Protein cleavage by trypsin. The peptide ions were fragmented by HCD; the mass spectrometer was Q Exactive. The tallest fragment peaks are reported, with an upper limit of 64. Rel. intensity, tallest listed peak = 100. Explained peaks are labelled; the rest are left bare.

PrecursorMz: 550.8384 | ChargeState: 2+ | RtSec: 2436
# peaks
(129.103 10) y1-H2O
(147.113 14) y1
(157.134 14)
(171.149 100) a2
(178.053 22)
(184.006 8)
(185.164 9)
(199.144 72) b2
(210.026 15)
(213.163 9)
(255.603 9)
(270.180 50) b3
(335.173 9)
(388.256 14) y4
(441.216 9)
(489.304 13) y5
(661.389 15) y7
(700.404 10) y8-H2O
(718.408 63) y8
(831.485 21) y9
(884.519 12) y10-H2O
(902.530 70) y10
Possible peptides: {"VVALGTATGALK": "almost certain, 99%"}
PTMs: none; Error: +1.9 ppm; Intensity explained: 82%; Cleavages seen: 7 of 11; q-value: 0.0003; Stretches of unproven order: T6-A7, G9-L11